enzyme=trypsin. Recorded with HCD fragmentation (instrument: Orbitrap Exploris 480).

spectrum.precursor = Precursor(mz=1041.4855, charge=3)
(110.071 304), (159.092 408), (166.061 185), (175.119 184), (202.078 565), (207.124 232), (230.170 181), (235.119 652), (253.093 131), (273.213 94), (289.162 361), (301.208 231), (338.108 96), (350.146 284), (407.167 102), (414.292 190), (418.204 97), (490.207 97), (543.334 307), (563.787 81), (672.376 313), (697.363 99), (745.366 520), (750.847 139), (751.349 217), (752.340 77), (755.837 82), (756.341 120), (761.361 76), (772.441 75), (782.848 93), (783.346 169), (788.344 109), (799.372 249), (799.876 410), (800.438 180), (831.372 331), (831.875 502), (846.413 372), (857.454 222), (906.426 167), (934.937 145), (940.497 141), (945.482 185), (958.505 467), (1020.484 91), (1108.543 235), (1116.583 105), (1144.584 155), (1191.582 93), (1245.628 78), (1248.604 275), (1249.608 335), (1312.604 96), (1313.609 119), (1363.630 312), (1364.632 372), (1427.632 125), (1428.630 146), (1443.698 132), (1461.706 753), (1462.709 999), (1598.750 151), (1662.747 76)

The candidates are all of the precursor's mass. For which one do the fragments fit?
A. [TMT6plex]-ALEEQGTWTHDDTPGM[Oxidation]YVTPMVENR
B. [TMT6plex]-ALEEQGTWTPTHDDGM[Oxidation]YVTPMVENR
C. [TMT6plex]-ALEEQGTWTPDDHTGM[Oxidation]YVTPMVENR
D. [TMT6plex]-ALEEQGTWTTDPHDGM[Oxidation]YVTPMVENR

D

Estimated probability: 99%
Annotated peaks: {"y_1": 175.119, "y_2": 289.162, "y_3": 418.204, "y_6": 745.366, "y_7": 846.413, "y_8": 945.482, "y_9": 1108.543, "y_11": 1312.604, "y_12": 1427.632, "y_13++": 782.848, "y_14++": 831.372, "b_1": 301.208, "b_2": 414.292, "b_3": 543.334, "b_4": 672.376, "b_5": 800.438, "b_6": 857.454, "b_7": 958.505, "b_8": 1144.584, "b_9": 1245.628, "b_11": 1461.706, "y_10-CH4SO": 1191.582, "y_11-CH4SO": 1248.604, "y_12-CH4SO": 1363.630, "y_13-CH4SO++": 750.847, "y_14-CH4SO++": 799.372, "b_7-H2O": 940.497, "b_11-H2O": 1443.698, "a_1": 273.213, "a_5": 772.441, "a_8": 1116.583, "PH-CO internal": 207.124, "PH internal": 235.119, "HD internal": 253.093, "DPH internal": 350.146, "PHDG internal": 407.167, "immonium H": 110.071, "immonium W": 159.092, "tag ion": 230.170, "y_13-CH4SO++ isotope": 751.349, "y_13++ isotope": 783.346, "y_14-CH4SO++ isotope": 799.876, "y_14++ isotope": 831.875, "y_11-CH4SO isotope": 1249.608, "y_11 isotope": 1313.609, "y_12-CH4SO isotope": 1364.632, "y_12 isotope": 1428.630, "b_11 isotope": 1462.709}